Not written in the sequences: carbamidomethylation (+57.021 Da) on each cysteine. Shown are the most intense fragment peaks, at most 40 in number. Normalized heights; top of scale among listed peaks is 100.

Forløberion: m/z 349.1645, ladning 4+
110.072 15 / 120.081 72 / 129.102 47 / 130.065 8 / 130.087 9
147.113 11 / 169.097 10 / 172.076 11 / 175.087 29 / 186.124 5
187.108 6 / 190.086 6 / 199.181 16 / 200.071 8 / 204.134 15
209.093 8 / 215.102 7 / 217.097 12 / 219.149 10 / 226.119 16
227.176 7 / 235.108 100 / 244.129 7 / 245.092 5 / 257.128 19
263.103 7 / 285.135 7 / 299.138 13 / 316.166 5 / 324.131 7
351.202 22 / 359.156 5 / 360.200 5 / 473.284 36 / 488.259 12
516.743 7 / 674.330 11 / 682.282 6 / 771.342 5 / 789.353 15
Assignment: DFVDKDGEHFGK
Conf.: firm, 99%
PTMs: none; Elemental formula: C62H88N16O21; Monoisotopic mass: 1392.6310 Da; Precursor error: -1.5 ppm; Cleavages seen: 8 of 11; Taxon: Homo sapiens; Neutral mass: 1392.629 Da
Matched peaks: {"H immonium": 110.072, "F immonium": 120.081, "y1-H2O": 129.102, "y1-NH3": 130.087, "y1": 147.113, "y2-H2O": 186.124, "y2-NH3": 187.108, "y2": 204.134, "int VD": 215.102, "a2": 235.108, "int DK": 244.129, "b2-H2O": 245.092, "b2": 263.103, "int HF": 285.135, "int GEH": 324.131, "y3": 351.202, "int DKD": 359.156, "y4": 488.259, "y9++": 516.743, "y6": 674.330, "y7-H2O": 771.342, "y7": 789.353}

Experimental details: This sample is of Homo sapiens origin. Digestion enzyme: trypsin. The method of fragmentation was HCD.